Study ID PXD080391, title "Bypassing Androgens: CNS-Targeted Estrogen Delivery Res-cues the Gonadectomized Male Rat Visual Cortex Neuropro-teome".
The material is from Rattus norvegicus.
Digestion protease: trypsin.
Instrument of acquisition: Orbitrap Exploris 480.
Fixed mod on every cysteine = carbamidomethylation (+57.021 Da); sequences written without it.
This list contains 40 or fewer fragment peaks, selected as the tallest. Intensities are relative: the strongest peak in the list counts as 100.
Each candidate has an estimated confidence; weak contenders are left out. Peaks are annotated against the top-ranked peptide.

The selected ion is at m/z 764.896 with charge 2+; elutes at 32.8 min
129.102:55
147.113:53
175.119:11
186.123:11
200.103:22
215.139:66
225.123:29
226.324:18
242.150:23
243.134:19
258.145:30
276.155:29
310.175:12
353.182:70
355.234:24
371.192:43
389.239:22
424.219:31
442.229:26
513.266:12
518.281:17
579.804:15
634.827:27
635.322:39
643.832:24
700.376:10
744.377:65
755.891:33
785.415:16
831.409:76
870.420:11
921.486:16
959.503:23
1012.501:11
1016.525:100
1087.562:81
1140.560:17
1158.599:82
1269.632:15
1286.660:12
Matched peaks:
129.10,y1-H2O
147.11,y1
186.12,int GK
200.10,int QA
215.14,a2
225.12,b2-H2O
242.15,int LQ
243.13,b2
258.15,y2-H2O
276.16,y2
353.18,b3-H2O
371.19,b3
389.24,y3
424.22,b4-H2O
442.23,b4
513.27,b5
518.28,y4
579.80,y11^2+
634.83,y12-H2O^2+
635.32,y12-NH3^2+
643.83,y12^2+
700.38,y13^2+
744.38,y6
755.89,parent-H2O^2+
785.42,b8
831.41,y7
959.50,y8
1016.53,y9
1087.56,y10
1140.56,b11
1158.60,y11
1269.63,y12-NH3
1286.66,y12
Suggested sequence: ELQAAGKSPEELEK [very strong]
Molecular formula: C65H109N17O25
Explained intensity: 92%
Cleavages seen: 12 of 13
Species: Rattus norvegicus
Measured neutral mass: 1527.777 Da
Order taken from the database: P9-E10